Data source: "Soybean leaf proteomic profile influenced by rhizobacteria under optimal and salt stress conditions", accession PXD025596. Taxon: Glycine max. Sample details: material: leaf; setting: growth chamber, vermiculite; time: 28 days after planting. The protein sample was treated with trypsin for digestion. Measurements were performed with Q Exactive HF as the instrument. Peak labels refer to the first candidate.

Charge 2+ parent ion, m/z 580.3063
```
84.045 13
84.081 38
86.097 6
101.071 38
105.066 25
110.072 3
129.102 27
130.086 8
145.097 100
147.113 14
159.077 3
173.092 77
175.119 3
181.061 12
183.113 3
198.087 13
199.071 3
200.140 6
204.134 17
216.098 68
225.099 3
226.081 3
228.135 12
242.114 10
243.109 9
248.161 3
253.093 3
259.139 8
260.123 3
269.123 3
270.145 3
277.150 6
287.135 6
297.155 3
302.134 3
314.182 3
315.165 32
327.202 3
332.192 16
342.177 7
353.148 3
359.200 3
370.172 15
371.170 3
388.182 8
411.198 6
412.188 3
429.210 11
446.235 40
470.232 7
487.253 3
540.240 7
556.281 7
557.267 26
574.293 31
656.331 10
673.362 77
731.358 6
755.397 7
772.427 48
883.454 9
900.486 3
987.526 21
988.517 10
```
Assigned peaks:
147.113: y1 +K
204.134: y2 +G
332.192: y3 +Q
446.235: y4 +N
574.293: y5 +Q
673.362: y6 +V
772.427: y7 +V
900.486: y8 +Q
987.526: y9 +S
173.092: b2 +TA
260.123: b3 +S
388.182: b4 +Q
487.253: b5 +V
129.102: y1-H2O
130.086: y1-NH3
314.182: y3-H2O
315.165: y3-NH3
429.210: y4-NH3
557.267: y5-NH3
656.331: y6-NH3
755.397: y7-NH3
883.454: y8-NH3
242.114: b3-H2O
370.172: b4-H2O
145.097: a2
159.077: int. AS
198.087: int. SQ-H2O
200.140: int. QV-CO
216.098: int. SQ
228.135: int. QV
243.109: int. QN
269.123: int. ASQ-H2O
287.135: int. ASQ
327.202: int. QVV
342.177: int. VQN
371.170: int. QNQ
470.232: int. VQNQ
84.045: imm(Q-NH3)
84.081: imm(K-NH3)
101.071: imm(Q)
Best match: TASQVVQNQGK (prob. 99%)
Chemical formula: C47H82N16O18
Precursor mass error: -1.1 ppm
Protein match: Ribulose bisphosphate carboxylase/oxygenase activase, chloroplastic (LOC100805465, I1M608)
Protein's organism: Glycine max
Neutral mass: 1158.598 Da
Order taken from the database: T1-A2